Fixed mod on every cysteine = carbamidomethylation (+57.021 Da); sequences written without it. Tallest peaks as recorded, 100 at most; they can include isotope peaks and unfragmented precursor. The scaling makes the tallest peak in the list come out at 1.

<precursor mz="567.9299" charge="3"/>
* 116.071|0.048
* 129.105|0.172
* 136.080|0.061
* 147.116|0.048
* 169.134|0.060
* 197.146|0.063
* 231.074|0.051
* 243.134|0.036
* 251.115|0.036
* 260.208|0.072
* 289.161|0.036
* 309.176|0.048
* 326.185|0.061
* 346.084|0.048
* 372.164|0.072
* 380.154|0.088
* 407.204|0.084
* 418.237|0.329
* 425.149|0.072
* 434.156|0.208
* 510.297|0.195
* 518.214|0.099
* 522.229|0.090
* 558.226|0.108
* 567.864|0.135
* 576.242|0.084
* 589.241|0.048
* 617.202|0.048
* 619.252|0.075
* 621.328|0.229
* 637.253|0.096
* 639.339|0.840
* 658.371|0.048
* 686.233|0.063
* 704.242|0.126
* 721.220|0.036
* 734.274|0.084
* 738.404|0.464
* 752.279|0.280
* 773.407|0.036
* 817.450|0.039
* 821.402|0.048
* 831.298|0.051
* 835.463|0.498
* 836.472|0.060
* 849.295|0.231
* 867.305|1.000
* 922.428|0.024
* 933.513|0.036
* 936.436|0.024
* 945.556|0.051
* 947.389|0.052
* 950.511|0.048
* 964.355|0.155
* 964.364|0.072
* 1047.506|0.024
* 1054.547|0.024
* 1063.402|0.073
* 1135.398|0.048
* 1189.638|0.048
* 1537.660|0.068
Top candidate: YKDDDDDPVESYLK
Conf.: high, 99%
Molecular formula: C74H108N16O30; Error: +15.3 ppm; Share of listed intensity explained: 71%; Bonds covered: 9 of 13; Order taken from the database: Y1-D3, S11-L13
Fragment assignments: 129.105 y1-H2O, 147.116 y1, 407.204 b3, 418.237 y7++, 425.149 b7-H2O++, 434.156 b7++, 510.297 y4, 522.229 b4, 619.252 b5-H2O, 621.328 y5-H2O, 637.253 b5, 639.339 y5, 734.274 b6-H2O, 738.404 y6, 752.279 b6, 817.450 y7-H2O, 835.463 y7, 836.472 y7 M+1, 849.295 b7-H2O, 867.305 b7, 964.355 b8, 1047.506 y9-H2O, 1537.660 b13-H2O

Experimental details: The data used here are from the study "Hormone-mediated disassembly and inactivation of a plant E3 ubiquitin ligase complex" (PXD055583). Sample: Arabidopsis thaliana. Samples loaded on concentrator gel, in-gel trypsin digestion (Bruker Proteineer); nanoLC on BEH C18 column, 150 min gradient; TripleTOF 5600, positive ESI, information-dependent acquisition. Cleaved with trypsin. Which instrument? TripleTOF 5600.